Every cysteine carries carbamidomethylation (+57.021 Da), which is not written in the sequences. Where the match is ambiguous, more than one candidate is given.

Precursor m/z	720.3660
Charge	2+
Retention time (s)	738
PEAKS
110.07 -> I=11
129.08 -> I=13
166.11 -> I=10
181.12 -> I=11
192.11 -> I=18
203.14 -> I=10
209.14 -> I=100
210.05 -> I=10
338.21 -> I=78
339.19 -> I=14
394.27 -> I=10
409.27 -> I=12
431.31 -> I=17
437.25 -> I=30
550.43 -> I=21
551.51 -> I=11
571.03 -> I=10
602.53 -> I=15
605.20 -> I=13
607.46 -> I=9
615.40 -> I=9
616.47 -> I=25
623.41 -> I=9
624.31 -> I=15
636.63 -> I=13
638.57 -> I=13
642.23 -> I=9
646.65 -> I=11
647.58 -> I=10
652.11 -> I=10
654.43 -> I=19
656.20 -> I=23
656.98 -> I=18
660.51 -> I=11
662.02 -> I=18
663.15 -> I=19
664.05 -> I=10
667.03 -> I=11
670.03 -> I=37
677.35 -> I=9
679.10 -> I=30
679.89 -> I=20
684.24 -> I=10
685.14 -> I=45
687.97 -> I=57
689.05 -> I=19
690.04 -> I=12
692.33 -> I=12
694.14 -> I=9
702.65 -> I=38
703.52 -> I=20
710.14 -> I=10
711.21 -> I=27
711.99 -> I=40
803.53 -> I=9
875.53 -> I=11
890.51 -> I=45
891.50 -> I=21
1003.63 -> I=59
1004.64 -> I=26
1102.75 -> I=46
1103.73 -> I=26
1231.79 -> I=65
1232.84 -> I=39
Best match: AHEVLSNEEQRK (99%)
Modifications: none
Molecular formula: C59H98N20O22
Theoretical neutral mass: 1438.7165 Da
Share of listed intensity explained: 49%
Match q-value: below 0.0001
Protein's organism: Toxoplasma gondii
Order taken from the database: N7-E9, Q10-K12
Peak assignments: 209.14: b(2), 338.21: b(3), 1231.79: y(10), 1003.63: y(8), 1102.75: y(9), 685.14: y(11)++, 890.51: y(7), 1232.84: y(10) isotope, 437.25: b(4), 1004.64: y(8) isotope, 1103.73: y(9) isotope, 616.47: y(10)++, 891.50: y(7) isotope, 550.43: b(5), 431.31: y(3), 129.08: y(1)-H2O, 409.27: a(4), 181.12: a(2), 110.07: immonium H, 803.53: y(6)

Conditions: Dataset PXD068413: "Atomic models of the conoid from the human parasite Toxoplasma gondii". The biological material was derived from Toxoplasma gondii. Cryo-EM structures of the Toxoplasma gondii conoid complexes were determined and conoid proteins identified. Proteomics of isolated conoid preparations (gel-separated, pooled sections) supported protein identification; a single run is deposited. Protease for the digest: trypsin. Instrument for these spectra: Orbitrap Eclipse. Fragment tolerance: 0.5 m/z.